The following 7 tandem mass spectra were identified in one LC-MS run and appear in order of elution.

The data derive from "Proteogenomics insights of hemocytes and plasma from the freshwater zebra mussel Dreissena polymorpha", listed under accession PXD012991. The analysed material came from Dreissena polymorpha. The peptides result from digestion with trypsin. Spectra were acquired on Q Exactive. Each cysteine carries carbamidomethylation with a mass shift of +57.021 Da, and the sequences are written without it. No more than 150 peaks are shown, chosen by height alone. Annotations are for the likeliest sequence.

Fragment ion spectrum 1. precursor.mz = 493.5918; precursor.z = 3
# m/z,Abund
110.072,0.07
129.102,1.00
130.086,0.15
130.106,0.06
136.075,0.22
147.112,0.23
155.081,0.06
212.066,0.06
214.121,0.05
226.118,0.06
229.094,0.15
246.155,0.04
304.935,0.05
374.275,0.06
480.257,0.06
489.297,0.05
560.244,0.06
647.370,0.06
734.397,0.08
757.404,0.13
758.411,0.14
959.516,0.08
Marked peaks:
129.102 → y1-H2O
130.086 → y1-NH3
130.106 → y1-H2O+i
136.075 → Imm-Y
147.112 → y1
155.081 → int GP
212.066 → b2-NH3
226.118 → int GPA
229.094 → b2
374.275 → y3
480.257 → y10²⁺
489.297 → y4
560.244 → b5-NH3
647.370 → y6
734.397 → y7
959.516 → y10
Rank 1: NNYKGPASGTDKVK (almost certain, 99%)
Backbone bonds with an ion: 7 of 13; Neutral mass: 1477.754 Da; Residues whose order the peaks leave open: Y3-K4, G5-A7, G9-T10, K12-V13

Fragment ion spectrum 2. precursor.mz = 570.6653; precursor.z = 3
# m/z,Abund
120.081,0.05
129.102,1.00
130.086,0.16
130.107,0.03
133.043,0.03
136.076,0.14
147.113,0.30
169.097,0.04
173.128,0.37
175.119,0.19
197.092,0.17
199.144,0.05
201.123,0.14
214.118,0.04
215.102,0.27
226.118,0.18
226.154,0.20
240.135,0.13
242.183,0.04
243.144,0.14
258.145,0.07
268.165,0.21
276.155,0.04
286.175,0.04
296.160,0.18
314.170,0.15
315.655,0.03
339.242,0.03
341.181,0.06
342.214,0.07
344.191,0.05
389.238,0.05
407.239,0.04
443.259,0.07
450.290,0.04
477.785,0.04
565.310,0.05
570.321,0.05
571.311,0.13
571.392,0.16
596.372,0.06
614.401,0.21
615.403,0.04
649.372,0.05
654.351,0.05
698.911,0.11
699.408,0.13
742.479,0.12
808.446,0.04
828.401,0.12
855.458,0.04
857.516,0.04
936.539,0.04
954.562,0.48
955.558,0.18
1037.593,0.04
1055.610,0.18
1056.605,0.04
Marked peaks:
129.102 → y1-H2O
130.086 → y1-NH3
130.107 → y1-H2O+i
147.113 → y1
197.092 → b2-H2O
215.102 → b2
258.145 → y2-H2O
276.155 → y2
286.175 → a3
296.160 → b3-H2O
314.170 → b3
339.242 → int PKI
341.181 → int PDK
342.214 → int VNK
344.191 → int NKT
389.238 → y3
443.259 → int VNKT
477.785 → y8²⁺
596.372 → y5-H2O
649.372 → y11²⁺
698.911 → y12²⁺
699.408 → y12²⁺+i
742.479 → y6
857.516 → y7
954.562 → y8
955.558 → y8+i
1037.593 → y9-H2O
1055.610 → y9
1056.605 → y9+i
Rank 1: (+42.01)-ATVVNKTPDKPKIEK (almost certain, 99%)
Backbone bonds with an ion: 10 of 14; Protein: RRM domain-containing protein (DPMN_046168, A0A9D4D5G6); Protein positions: 2-16; Neutral mass: 1708.974 Da; Residues whose order the peaks leave open: A1-T2, N5-K6, K10-K12

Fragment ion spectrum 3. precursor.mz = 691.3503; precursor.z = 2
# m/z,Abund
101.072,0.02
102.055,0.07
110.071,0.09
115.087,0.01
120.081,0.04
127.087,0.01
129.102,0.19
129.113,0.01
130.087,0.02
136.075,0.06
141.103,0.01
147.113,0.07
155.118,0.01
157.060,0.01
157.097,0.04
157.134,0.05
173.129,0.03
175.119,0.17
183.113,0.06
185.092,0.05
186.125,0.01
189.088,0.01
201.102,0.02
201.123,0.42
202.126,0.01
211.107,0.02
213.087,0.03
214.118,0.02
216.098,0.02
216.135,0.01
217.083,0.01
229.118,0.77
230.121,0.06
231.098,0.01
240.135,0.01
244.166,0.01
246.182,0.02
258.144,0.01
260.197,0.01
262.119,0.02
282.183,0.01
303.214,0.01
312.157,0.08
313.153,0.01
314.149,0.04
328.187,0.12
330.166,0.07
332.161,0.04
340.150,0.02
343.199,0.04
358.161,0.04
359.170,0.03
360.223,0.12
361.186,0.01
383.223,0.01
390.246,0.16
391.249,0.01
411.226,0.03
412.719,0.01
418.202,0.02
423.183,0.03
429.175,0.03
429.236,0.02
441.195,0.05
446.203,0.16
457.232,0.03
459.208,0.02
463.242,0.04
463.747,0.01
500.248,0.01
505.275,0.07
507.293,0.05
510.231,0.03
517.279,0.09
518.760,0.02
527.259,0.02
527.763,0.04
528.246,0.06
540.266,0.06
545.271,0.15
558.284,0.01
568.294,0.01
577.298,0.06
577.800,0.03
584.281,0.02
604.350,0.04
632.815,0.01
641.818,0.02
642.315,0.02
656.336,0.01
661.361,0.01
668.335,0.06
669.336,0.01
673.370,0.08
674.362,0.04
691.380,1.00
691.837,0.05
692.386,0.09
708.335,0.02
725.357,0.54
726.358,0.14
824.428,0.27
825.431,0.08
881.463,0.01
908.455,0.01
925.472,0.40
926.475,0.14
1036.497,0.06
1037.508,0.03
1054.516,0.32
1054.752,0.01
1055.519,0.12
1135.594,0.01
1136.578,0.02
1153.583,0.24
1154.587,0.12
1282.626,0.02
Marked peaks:
102.055 → Imm-E
129.102 → int VG-CO
129.113 → Imm-R
136.075 → Imm-Y
157.097 → int VG
175.119 → y1
201.123 → a2
202.126 → a2+i
211.107 → b2-H2O
213.087 → int ET-H2O
216.135 → int SK
229.118 → b2
230.121 → b2+i
231.098 → int ET
240.135 → int TVG-H2O
258.144 → int TVG
303.214 → y2
312.157 → int VET-H2O
328.187 → b3
330.166 → int VET
340.150 → int EVE-H2O
358.161 → int EVE
390.246 → y3
391.249 → y3+i
412.719 → y7²⁺
429.236 → a4
457.232 → b4
459.208 → int EVET
463.242 → y8²⁺
463.747 → y8²⁺+i
505.275 → y4
518.760 → y9-H2O²⁺
527.763 → y9²⁺
540.266 → b5-H2O
558.284 → b5
568.294 → y10-H2O²⁺
577.298 → y10²⁺
577.800 → y10²⁺+i
632.815 → y11-H2O²⁺
641.818 → y11²⁺
642.315 → y11²⁺+i
668.335 → y5
669.336 → y5+i
708.335 → y6-NH3
725.357 → y6
726.358 → y6+i
824.428 → y7
825.431 → y7+i
908.455 → y8-NH3
925.472 → y8
926.475 → y8+i
1036.497 → y9-H2O
1037.508 → y9-H2O+i
1054.516 → y9
1055.519 → y9+i
1153.583 → y10
1154.587 → y10+i
1282.626 → y11
Rank 1: VEVETVGYDSKR (almost certain, 99%)
Backbone bonds with an ion: 11 of 11; Protein: Alpha-macroglobulin receptor-binding domain-containing protein (DPMN_187016, A0A9D4DN83); Protein positions: 292-303; Neutral mass: 1380.686 Da; Residues whose order the peaks leave open: none

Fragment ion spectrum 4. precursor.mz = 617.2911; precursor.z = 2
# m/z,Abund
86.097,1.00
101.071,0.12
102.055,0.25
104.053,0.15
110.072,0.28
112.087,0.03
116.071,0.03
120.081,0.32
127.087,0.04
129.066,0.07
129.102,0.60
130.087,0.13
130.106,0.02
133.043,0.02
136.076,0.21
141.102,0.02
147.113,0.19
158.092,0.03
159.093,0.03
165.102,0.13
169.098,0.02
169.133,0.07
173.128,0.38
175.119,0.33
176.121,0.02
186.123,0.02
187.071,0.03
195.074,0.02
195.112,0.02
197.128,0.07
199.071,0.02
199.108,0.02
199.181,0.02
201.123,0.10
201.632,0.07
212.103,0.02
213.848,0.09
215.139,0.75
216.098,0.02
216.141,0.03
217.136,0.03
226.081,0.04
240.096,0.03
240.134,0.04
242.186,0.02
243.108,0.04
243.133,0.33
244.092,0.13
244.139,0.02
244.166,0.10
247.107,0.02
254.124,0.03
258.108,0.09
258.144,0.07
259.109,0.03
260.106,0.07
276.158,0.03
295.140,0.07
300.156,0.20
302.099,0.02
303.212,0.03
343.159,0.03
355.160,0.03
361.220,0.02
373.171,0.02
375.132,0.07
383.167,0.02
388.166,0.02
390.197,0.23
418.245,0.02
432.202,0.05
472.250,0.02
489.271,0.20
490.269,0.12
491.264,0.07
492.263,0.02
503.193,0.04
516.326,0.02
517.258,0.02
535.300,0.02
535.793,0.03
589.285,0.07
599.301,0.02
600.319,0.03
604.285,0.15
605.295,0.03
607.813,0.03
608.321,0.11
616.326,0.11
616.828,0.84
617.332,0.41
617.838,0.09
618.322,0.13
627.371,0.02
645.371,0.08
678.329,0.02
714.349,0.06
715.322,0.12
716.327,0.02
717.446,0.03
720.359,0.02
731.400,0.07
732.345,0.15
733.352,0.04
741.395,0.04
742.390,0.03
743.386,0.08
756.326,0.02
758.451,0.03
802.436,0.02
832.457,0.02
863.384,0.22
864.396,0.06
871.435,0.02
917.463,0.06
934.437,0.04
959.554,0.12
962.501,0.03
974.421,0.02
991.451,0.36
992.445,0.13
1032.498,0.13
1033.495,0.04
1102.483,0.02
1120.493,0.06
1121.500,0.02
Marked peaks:
86.097 → Imm-L/I
101.071 → Imm-Q
102.055 → Imm-E
104.053 → Imm-M
129.066 → int GA
129.102 → y1-H2O
130.087 → y1-NH3
130.106 → y1-H2O+i
147.113 → y1
187.071 → int EG
215.139 → a2
216.098 → int QD-CO
216.141 → a2+i
240.096 → int EGA-H2O
243.133 → b2
244.092 → int QD
244.139 → b2+i
258.108 → int EGA
258.144 → y2-H2O
259.109 → int EGA+i
260.106 → int MQ
276.158 → y2
300.156 → b3
343.159 → int QDV
373.171 → y3-NH3
375.132 → int MQD
388.166 → int GAMQ
390.197 → y3
432.202 → y7²⁺
489.271 → y4
604.285 → y5
714.349 → y6-H2O
715.322 → y6-NH3
716.327 → y6-NH3+i
732.345 → y6
733.352 → y6+i
863.384 → y7
934.437 → y8
974.421 → y9-NH3
991.451 → y9
1102.483 → y10-H2O
1120.493 → y10
1121.500 → y10+i
Rank 1: LEGAMQDVNEK (almost certain, 99%)
Backbone bonds with an ion: 10 of 10; Protein: IMD domain-containing protein (DPMN_177217, A0A9D4EBR3); Protein positions: 138-148; Neutral mass: 1232.568 Da; Residues whose order the peaks leave open: none

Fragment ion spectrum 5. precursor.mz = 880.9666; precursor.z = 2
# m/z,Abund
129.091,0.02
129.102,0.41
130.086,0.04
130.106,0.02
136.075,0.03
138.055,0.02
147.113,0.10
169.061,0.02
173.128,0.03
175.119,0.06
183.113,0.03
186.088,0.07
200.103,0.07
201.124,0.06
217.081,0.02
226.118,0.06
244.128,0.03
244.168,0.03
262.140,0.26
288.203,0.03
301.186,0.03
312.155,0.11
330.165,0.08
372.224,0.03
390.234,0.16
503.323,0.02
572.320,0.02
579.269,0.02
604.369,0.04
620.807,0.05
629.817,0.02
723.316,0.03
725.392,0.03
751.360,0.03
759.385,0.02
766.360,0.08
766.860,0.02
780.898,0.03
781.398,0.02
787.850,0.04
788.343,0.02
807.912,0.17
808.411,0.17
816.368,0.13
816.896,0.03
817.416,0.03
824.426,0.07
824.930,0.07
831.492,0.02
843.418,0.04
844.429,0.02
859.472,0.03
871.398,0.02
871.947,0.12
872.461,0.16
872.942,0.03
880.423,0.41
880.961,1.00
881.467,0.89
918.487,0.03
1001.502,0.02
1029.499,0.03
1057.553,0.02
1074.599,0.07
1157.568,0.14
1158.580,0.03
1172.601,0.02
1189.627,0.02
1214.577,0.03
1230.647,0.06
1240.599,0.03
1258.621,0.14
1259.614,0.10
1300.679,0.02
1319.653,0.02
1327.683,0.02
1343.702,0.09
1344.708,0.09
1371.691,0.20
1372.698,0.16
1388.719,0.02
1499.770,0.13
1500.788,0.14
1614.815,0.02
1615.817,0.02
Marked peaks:
129.102 → y1-H2O
130.086 → y1-NH3
130.106 → y1-H2O+i
147.113 → y1
173.128 → a2
183.113 → b2-H2O
201.124 → b2
217.081 → int SE
244.128 → y2-H2O
262.140 → y2
312.155 → b3-H2O
330.165 → b3
372.224 → y3-H2O
390.234 → y3
503.323 → y4
604.369 → y5
620.807 → b10-H2O²⁺
629.817 → b10²⁺
780.898 → y12²⁺
781.398 → y12²⁺+i
807.912 → b13²⁺
808.411 → b13²⁺+i
824.426 → y13²⁺
824.930 → y13²⁺+i
843.418 → b7
871.947 → p-H2O²⁺
872.461 → p-NH3²⁺
880.961 → p²⁺
881.467 → p²⁺+i
918.487 → y7
1001.502 → a8
1029.499 → b8
1074.599 → y8
1157.568 → b9
1158.580 → b9+i
1172.601 → y9-NH3
1189.627 → y9
1240.599 → b10-H2O
1258.621 → b10
1259.614 → b10+i
1300.679 → y10-H2O
1343.702 → a11
1344.708 → a11+i
1371.691 → b11
1372.698 → b11+i
1499.770 → b12
1614.815 → b13
1615.817 → b13+i
Rank 1: ISELEDRWQTLKDK (almost certain, 99%)
Backbone bonds with an ion: 12 of 13; Neutral mass: 1759.919 Da; Residues whose order the peaks leave open: L4-E5

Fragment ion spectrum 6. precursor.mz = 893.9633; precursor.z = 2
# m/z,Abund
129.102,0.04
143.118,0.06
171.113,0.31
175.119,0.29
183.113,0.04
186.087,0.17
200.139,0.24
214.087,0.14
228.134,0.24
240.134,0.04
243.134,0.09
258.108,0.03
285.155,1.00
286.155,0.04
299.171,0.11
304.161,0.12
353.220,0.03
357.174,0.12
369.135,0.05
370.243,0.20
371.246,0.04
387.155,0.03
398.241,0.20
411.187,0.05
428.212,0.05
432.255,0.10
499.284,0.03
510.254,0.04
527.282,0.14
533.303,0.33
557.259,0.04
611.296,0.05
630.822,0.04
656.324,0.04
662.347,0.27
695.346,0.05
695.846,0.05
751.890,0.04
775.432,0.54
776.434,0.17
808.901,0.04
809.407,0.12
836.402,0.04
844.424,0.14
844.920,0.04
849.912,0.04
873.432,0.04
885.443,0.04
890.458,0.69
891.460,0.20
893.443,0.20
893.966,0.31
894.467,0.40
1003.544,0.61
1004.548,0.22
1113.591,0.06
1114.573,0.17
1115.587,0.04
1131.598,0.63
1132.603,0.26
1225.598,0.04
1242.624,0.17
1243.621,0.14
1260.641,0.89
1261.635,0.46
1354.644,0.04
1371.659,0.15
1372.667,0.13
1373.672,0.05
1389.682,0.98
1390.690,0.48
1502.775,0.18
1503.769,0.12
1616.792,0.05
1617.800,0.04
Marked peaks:
143.118 → a2
171.113 → b2
175.119 → y1
186.087 → int AN
200.139 → int NL-CO
228.134 → int NL
243.134 → int LE
258.108 → int EQ
285.155 → b3
286.155 → b3+i
299.171 → int ANL
304.161 → y2
357.174 → int NLE
370.243 → a4
371.246 → a4+i
398.241 → b4
428.212 → int ANLE
432.255 → y3
499.284 → a5
510.254 → b5-NH3
527.282 → b5
533.303 → y4
630.822 → y10²⁺
656.324 → b6
662.347 → y5
695.346 → y11²⁺
695.846 → y11²⁺+i
751.890 → y12²⁺
775.432 → y6
776.434 → y6+i
808.901 → y13²⁺
844.424 → y14²⁺
844.920 → y14²⁺+i
873.432 → y7-NH3
885.443 → p-NH3²⁺
890.458 → y7
891.460 → y7+i
893.966 → p²⁺
894.467 → p²⁺+i
1003.544 → y8
1004.548 → y8+i
1113.591 → y9-H2O
1114.573 → y9-NH3
1131.598 → y9
1132.603 → y9+i
1242.624 → y10-H2O
1243.621 → y10-H2O+i
1260.641 → y10
1261.635 → y10+i
1371.659 → y11-H2O
1372.667 → y11-H2O+i
1373.672 → y11-H2O+2i
1389.682 → y11
1390.690 → y11+i
1502.775 → y12
1503.769 → y12+i
1616.792 → y13
1617.800 → y13+i
Rank 1: VANLEEQLDLETKER (almost certain, 99%)
Backbone bonds with an ion: 14 of 14; Protein: Myosin motor domain-containing protein (DPMN_026642, A0A9D4RDQ0); Protein positions: 1716-1730; Neutral mass: 1785.912 Da; Residues whose order the peaks leave open: none

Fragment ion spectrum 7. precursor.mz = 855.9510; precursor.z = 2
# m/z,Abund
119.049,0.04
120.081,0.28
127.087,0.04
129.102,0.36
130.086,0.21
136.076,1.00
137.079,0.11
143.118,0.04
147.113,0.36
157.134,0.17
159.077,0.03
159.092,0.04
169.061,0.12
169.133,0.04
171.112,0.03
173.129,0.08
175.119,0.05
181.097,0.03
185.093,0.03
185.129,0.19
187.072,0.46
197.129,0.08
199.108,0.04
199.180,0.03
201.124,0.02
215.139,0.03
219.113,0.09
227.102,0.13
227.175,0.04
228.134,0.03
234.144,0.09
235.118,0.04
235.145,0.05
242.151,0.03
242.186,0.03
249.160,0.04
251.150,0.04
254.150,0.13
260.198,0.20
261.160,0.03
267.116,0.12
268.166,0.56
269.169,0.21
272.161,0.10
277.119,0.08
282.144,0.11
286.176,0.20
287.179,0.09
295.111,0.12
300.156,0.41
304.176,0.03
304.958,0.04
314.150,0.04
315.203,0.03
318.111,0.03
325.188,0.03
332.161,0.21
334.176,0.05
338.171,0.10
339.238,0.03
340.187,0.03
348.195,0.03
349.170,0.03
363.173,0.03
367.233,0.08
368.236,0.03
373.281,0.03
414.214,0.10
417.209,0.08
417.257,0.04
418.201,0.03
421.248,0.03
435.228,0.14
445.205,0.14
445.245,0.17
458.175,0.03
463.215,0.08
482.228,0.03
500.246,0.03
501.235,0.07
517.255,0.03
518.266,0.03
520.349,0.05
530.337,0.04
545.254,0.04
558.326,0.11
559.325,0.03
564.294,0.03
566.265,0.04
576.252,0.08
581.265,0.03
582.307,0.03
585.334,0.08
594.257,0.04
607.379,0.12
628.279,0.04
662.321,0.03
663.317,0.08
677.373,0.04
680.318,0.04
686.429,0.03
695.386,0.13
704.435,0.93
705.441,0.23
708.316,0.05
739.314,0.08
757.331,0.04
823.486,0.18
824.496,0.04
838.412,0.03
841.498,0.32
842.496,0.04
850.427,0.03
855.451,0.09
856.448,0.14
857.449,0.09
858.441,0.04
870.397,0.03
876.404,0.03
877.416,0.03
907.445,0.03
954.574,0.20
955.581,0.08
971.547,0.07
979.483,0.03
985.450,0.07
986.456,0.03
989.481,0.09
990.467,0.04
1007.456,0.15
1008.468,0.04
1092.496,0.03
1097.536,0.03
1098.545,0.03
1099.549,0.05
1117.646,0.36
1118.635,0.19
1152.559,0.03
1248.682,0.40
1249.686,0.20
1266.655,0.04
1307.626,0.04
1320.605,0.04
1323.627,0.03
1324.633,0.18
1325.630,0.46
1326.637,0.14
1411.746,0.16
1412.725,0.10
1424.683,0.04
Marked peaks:
120.081 → Imm-F
129.102 → y1-H2O
130.086 → y1-NH3
136.076 → Imm-Y
137.079 → Imm-Y+i
143.118 → int GL-CO
147.113 → y1
159.077 → a2
169.061 → b2-H2O
171.112 → int GL
185.093 → int PS
187.072 → b2
199.180 → int LL-CO
227.175 → int LL
235.118 → int HP
242.186 → y2-H2O
251.150 → int LH
260.198 → y2
261.160 → int FL
267.116 → int YM-CO
272.161 → a3
282.144 → b3-H2O
295.111 → int YM
300.156 → b3
314.150 → int PSF-H2O
332.161 → int PSF
334.176 → int GLY
348.195 → int SFL
373.281 → y3
414.214 → int YLH
421.248 → y7²⁺
435.228 → a4
445.205 → b4-H2O
445.245 → int PSFL
458.175 → int YMY
463.215 → b4
520.349 → y4
545.254 → int MYLH
558.326 → int PSFLL
559.325 → int PSFLL+i
566.265 → a5
576.252 → b5-H2O
594.257 → b5
607.379 → y5
686.429 → y6-H2O
704.435 → y6
705.441 → y6+i
739.314 → b6-H2O
757.331 → b6
823.486 → y7-H2O
824.496 → y7-H2O+i
841.498 → y7
842.496 → y7+i
870.397 → b7
954.574 → y8
955.581 → y8+i
1007.456 → b8
1008.468 → b8+i
1117.646 → y9
1248.682 → y10
1249.686 → y10+i
1320.605 → b11-H2O
1411.746 → y11
Rank 1: EGLYMYLHPSFLLK (almost certain, 99%)
Backbone bonds with an ion: 12 of 13; Protein: VWFA domain-containing protein (DPMN_143807, A0A9D4JKC9); Protein positions: 117-130; Neutral mass: 1709.887 Da; Residues whose order the peaks leave open: E1-G2